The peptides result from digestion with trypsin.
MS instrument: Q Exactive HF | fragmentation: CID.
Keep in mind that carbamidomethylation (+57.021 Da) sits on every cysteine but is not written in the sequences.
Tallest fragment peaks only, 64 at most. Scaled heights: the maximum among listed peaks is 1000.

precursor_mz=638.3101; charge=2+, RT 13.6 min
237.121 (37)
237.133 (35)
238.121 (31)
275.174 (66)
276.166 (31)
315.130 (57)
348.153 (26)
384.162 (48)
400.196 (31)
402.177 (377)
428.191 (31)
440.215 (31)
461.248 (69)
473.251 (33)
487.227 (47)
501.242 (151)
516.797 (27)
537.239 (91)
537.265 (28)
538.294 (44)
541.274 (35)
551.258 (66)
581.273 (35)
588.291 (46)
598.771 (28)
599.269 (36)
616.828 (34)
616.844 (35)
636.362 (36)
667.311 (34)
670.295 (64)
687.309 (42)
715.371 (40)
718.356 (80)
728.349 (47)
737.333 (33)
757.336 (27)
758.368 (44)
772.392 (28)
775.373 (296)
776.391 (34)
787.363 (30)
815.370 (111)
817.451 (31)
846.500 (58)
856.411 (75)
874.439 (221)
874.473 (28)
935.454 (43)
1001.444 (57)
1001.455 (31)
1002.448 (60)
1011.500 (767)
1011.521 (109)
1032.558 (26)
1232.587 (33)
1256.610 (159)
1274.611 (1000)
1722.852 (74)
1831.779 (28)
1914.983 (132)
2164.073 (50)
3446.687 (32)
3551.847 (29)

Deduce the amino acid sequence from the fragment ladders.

Precursor at m/z 638.3101 and 2+, hence neutral mass 1274.606 Da.

The y ions, taken from the C-terminus, build up from water plus a proton (19.018):
y2 275.174: +256.156 = a gap, perhaps K + Q
y3 461.248: +186.074 = W
y5 718.356: +257.108 = a gap, perhaps A + W, or E + Q
y6 775.373: +57.017 = G
y7 874.439: +99.066 = V
y8 1011.500: +137.061 = H
Last y ion to MH+: 264.11 = a gap, perhaps T + Y

b series (read from the N-terminus; start 1.007, a proton):
b? 402.177: +401.170 = a gap of unknown composition
b? 501.242: +99.065 = V
b? 687.309: +186.067 = a gap, perhaps W, or A + D, or E + G
b? 815.370: +128.061 = Q
b? 1001.444: +186.074 = W
Gap from the last b ion to MH+ - H2O: 256.16 = a gap, perhaps K + Q

b 687.309 plus y 718.356 differs from the neutral mass plus two protons by 129.04 = E

Putting the steps together: {264.11}HVGEQW{256.156}. This is not a full sequence.

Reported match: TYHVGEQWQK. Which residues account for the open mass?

TY weighs 264.111, for the gap of 264.11.
QK weighs 256.154, for the gap of 256.156.
Peptide mass: 1274.604 Da (calculated).

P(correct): 0.99
Ion assignments: 237.121 = a2+, 237.133 = internal-HV, 275.174 = y2+, 315.130 = internal-GEQ, 384.162 = b3-H2O+, 400.196 = internal-YHV, 402.177 = b3+, 461.248 = y3+, 473.251 = a4+, 501.242 = b4+, 687.309 = b6+, 718.356 = y5+, 775.373 = y6+, 815.370 = b7+, 874.439 = y7+, 1001.444 = b8+, 1002.448 = b8+ iso1, 1011.500 = y8+